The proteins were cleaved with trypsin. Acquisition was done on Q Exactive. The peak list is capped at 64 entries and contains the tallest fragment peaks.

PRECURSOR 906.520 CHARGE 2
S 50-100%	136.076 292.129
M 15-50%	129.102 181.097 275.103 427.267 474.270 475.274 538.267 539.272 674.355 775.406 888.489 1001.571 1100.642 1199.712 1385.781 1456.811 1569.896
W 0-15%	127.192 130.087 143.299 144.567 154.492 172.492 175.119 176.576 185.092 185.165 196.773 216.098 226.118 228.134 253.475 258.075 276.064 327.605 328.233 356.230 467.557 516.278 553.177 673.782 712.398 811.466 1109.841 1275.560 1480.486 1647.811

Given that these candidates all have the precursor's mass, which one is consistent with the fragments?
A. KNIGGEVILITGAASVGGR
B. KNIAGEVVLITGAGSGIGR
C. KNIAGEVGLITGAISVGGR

Option B. Matches among the b and y ions: 9 for A, 14 for B and 9 for C.

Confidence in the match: high
Peak identities:
y1 +R: 175.119
y8: 674.355
y9 +T: 775.406
y10 +I: 888.489
y11 +L: 1001.571
y12 +V: 1100.642
y13 +V: 1199.712
y15 +GE: 1385.781
y16 +A: 1456.811
y17 +I: 1569.896
b3 +KNI: 356.230
b4 +A: 427.267
b7 +GEV: 712.398
b8 +V: 811.466
b2-NH3: 226.118
a3: 328.233
internal AGS: 216.098
internal NI: 228.134